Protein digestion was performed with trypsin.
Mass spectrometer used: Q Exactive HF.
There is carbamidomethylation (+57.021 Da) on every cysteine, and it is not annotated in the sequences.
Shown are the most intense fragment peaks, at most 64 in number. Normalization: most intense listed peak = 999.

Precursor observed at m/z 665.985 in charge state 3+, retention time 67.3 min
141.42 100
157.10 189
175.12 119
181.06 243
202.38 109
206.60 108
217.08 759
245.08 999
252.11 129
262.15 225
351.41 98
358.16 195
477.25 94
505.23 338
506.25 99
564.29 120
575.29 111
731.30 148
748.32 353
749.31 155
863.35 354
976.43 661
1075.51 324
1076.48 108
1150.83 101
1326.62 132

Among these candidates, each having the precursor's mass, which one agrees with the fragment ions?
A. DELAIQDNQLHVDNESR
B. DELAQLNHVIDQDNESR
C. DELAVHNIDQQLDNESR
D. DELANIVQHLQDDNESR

DELAQLNHVIDQDNESR, option B. Matched b and y ions: 6 for A, 10 for B, 5 for C and 7 for D.

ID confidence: secure
Fragment ions:
175.12,y1
217.08,a2
245.08,b2
252.11,internal NH
262.15,y2
358.16,b3
505.23,y4
731.30,y6-17
748.32,y6
863.35,y7
976.43,y8
1075.51,y9
1326.62,y11